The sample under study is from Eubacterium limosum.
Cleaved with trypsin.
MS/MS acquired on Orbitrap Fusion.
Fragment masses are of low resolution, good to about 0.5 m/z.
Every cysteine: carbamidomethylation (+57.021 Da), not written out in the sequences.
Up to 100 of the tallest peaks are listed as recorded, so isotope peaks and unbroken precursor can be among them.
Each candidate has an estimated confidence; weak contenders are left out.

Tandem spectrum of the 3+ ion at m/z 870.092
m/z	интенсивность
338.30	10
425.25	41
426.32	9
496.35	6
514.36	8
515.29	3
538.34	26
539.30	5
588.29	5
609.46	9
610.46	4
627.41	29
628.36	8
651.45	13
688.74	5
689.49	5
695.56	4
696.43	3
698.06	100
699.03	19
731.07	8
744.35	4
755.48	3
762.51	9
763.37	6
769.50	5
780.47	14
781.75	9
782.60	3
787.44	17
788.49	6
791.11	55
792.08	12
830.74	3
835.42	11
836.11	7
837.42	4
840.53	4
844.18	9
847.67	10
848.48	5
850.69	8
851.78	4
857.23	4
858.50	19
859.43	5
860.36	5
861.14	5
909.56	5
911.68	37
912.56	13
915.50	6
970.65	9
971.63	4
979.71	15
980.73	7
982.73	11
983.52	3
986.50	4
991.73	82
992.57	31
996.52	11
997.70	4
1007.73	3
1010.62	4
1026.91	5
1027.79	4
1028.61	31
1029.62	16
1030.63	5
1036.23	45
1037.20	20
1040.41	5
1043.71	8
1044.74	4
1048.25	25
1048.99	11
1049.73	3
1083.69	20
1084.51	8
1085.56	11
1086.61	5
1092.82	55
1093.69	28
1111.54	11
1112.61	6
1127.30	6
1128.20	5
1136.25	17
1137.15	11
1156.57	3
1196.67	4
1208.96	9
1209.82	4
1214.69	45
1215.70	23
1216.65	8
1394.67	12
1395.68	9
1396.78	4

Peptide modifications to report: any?
No, none to report.

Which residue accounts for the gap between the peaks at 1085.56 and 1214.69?
The spacing comes out at 129.13. That corresponds to glutamate (E), residue mass 129.04.

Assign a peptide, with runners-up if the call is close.
LSELALCAGLGEPWDSEEILSYR, very high, 99%

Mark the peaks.
* 338.30 = y2
* 425.25 = y3
* 426.32 = y3 M+1
* 496.35 = b5-H2O
* 514.36 = b5
* 515.29 = b5 M+1
* 538.34 = y4
* 539.30 = y4 M+1
* 609.46 = b6-H2O
* 610.46 = b6-H2O M+1
* 627.41 = b6
* 628.36 = b6 M+1
* 651.45 = y5
* 698.06 = y11²⁺
* 762.51 = y12²⁺
* 769.50 = b7-H2O
* 780.47 = y6
* 787.44 = b7
* 788.49 = b7 M+1
* 791.11 = y13²⁺
* 840.53 = b8-H2O
* 847.67 = y14²⁺
* 850.69 = b16²⁺
* 858.50 = b8
* 859.43 = b8 M+1
* 909.56 = y7
* 911.68 = y16²⁺
* 915.50 = b9
* 970.65 = b18-H2O²⁺
* 979.71 = b18²⁺
* 991.73 = y17²⁺
* 996.52 = y8
* 997.70 = y8 M+1
* 1010.62 = b10-H2O
* 1028.61 = b10
* 1029.62 = b10 M+1
* 1036.23 = b19²⁺
* 1048.25 = y18²⁺
* 1083.69 = y19²⁺ or b20-H2O²⁺
* 1085.56 = b11
* 1086.61 = b11 M+1
* 1092.82 = b20²⁺
* 1111.54 = y9
* 1112.61 = y9 M+1
* 1136.25 = b21²⁺
* 1196.67 = b12-H2O
* 1214.69 = b12
* 1215.70 = b12 M+1
* 1394.67 = y11
* 1395.68 = y11 M+1

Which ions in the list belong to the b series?
b5, b6, b7, b8, b9, b10, b11, b12, b16, b18, b19, b20 and b21.

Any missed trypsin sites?
Missed sites: 0.